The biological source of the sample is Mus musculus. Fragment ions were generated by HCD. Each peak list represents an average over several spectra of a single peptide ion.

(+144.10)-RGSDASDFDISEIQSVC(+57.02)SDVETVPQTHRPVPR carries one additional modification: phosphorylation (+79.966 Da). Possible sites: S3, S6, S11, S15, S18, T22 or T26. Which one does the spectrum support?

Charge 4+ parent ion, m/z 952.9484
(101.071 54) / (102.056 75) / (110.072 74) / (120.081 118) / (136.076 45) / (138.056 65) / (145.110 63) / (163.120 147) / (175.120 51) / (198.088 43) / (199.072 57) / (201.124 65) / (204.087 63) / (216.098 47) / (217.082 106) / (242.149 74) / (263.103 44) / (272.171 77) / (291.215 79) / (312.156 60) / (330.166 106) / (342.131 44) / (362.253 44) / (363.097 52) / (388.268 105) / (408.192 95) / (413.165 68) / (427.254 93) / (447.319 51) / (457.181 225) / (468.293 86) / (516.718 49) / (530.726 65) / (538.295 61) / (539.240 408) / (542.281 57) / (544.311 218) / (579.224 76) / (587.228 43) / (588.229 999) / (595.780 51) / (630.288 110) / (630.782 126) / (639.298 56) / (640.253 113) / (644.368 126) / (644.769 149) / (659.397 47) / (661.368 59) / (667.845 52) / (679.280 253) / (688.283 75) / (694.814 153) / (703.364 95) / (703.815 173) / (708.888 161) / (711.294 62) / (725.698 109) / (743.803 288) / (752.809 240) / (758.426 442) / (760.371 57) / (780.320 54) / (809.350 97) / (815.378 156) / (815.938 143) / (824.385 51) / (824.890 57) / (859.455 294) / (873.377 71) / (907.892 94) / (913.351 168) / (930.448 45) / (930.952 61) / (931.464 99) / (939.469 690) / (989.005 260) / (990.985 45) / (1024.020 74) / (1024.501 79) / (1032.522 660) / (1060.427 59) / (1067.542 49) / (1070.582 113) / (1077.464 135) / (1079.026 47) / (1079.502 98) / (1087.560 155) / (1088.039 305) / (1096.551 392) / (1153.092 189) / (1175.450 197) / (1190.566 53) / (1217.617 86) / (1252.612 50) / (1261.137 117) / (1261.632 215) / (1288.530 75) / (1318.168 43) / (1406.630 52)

The modified residue is S3: (+144.10)-RGS(+79.97)DASDFDISEIQSVC(+57.02)SDVETVPQTHRPVPR. b4 at 640.253 and b5 at 711.294 will fit S3 but will not fit S6. b7++ at 457.181, b9++ at 588.229 and b9 at 1175.450 can be matched with the modification on S3, but not with it on S11. Modification at S3 explains b9++ at 588.229, y18++ at 1032.522 and y19++ at 1096.551; modification at S15 does not.

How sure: secure
Identified fragments: 101.071 is immonium Q; 102.056 is immonium E; 110.072 is immonium H; 120.081 is immonium F; 145.110 is cleaved tag; 175.120 is y1; 198.088 is int(QS-H2O); 199.072 is int(SE-H2O); 201.124 is int(IS); 216.098 is int(QS); 217.082 is int(SE); 242.149 is int(IQ); 263.103 is int(DF); 272.171 is y2; 312.156 is int(ISE-H2O); 330.166 is int(ISE); 363.097 is int(C(+57.02)SD); 408.192 is b7-H3PO4++; 427.254 is b3-H3PO4; 457.181 is b7++; 468.293 is y4; 539.240 is b9-H3PO4++; 542.281 is b4-H3PO4; 544.311 is y9++; 579.224 is b9-H2O++; 588.229 is b9++; 595.780 is b10-H3PO4++; 639.298 is b11-H3PO4++; 640.253 is b4; 644.368 is y11++; 644.769 is b10++; 679.280 is b11-H2O++; 688.283 is b11++; 703.815 is b12-H3PO4++; 708.888 is y12++; 711.294 is b5; 743.803 is b12-H2O++; 752.809 is b12++; 758.426 is y13++; 780.320 is b6-H2O; 809.350 is b13++; 815.378 is b7-H3PO4; 815.938 is y14++; 824.385 is b14-H3PO4++; 824.890 is b14-H3PO4++ M+1; 859.455 is y15++; 873.377 is b14++; 907.892 is b15-H2O++; 913.351 is b7; 930.952 is y16-NH3++; 931.464 is y16-NH3++ M+1; 939.469 is y16++; 989.005 is y17++; 1032.522 is y18++; 1060.427 is b8; 1070.582 is y9-NH3; 1077.464 is b9-H3PO4; 1088.039 is y19-NH3++; 1096.551 is y19++; 1153.092 is y20++; 1175.450 is b9; 1190.566 is b10-H3PO4; 1217.617 is y21++; 1252.612 is y22-NH3++; 1261.137 is y22++; 1261.632 is y22++ M+1; 1288.530 is b10; 1406.630 is b12-H3PO4